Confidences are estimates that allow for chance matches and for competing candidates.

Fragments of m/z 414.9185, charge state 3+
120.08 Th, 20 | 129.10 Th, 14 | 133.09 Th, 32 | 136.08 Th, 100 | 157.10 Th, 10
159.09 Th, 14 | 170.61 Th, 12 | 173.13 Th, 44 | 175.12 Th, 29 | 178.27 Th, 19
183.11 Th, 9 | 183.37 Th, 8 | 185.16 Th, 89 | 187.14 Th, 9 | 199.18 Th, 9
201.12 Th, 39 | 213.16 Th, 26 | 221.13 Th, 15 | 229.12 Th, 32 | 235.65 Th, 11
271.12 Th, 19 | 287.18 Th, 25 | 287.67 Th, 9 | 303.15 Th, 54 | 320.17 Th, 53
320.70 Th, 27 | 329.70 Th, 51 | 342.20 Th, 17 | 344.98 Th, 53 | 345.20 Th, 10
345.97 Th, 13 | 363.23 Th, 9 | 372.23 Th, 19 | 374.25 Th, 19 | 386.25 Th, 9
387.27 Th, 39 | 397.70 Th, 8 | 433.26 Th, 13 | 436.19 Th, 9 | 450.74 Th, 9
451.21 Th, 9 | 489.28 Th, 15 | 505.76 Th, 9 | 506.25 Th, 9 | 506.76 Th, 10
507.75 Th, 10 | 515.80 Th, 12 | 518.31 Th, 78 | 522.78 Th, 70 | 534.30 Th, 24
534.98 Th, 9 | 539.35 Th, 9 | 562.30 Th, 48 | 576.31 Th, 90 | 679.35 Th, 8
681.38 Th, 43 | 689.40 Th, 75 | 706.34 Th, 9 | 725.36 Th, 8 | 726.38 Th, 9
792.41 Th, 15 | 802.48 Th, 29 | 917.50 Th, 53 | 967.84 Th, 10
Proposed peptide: LVIDILSDAKR - almost certain
PTMs: none
Elemental formula: C55H99N15O17
Explained intensity: 28%
Backbone bonds with an ion: 8 of 10
Measured neutral mass: 1241.734 Da
Stretches of unproven order: L1-V2, A9-K10
Peaks accounted for:
mz,ion
576.31,y5
185.16,a2
689.40,y6
917.50,y8
175.12,y1
802.48,y7
213.16,b2
374.25,y3
342.20,int IDI
489.28,y4
515.80,y9^2+
345.20,y6^2+
450.74,y8-NH3^2+
Further peaks fit a co-eluting peptide: YRLEYMRVL, 3+, precursor 414.89. Ions: b2 320.17, y3 387.27, b3 433.26, y4 518.31, b4 562.30, y5 681.38, b5 725.36

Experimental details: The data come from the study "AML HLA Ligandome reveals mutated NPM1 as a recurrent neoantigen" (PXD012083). The sample comes from Homo sapiens. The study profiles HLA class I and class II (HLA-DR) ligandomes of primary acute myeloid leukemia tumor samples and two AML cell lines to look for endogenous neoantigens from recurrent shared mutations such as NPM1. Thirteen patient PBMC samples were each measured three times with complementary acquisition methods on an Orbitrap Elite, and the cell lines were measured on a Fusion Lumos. Recorded for this sample: clinical group: acute myeloid leukemia; extract: HLA-bound peptides (immunoprecipitation). Data were acquired on peptides that had not been treated with a protease. Peptides were fragmented with HCD.